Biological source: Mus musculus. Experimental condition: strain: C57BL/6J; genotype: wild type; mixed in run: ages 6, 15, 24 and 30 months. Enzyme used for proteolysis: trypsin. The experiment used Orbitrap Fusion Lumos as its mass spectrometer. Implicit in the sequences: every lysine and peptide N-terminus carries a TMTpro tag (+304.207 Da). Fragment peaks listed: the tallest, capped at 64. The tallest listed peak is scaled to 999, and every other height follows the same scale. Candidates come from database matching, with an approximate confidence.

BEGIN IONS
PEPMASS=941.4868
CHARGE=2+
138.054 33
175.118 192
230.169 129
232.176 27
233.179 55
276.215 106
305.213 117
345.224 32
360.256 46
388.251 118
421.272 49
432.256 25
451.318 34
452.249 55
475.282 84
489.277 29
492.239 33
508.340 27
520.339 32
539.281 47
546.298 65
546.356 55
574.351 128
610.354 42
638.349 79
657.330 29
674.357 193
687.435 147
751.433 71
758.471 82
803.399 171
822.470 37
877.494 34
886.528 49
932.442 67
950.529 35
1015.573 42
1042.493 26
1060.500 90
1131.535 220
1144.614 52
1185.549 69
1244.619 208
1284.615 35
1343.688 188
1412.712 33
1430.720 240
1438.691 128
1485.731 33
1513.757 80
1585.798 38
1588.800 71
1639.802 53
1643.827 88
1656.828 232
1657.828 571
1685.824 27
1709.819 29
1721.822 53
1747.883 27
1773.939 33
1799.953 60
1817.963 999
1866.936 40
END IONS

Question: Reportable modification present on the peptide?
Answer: Yes, the peptide carries oxidation on M1.

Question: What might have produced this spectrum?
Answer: M(ox)SVLAQEEQGGSAVR
Est. probability: 99%
Competing matches: none

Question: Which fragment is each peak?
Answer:
175.12 y1
305.21 tag ion
345.22 y3
432.26 y4
452.25 b1
475.28 b2-CH4SO
489.28 y5
539.28 b2
546.30 y6
574.35 b3-CH4SO
610.35 a3
638.35 b3
657.33 y7-NH3
674.36 y7
687.44 b4-CH4SO
751.43 b4
758.47 b5-CH4SO
803.40 y8
822.47 b5
886.53 b6-CH4SO
932.44 y9
950.53 b6
1015.57 b7-CH4SO
1042.49 y10-H2O
1060.50 y10
1131.54 y11
1144.61 b8-CH4SO
1244.62 y12
1343.69 y13
1412.71 y14-H2O
1430.72 y14

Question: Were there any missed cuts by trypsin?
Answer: None were missed.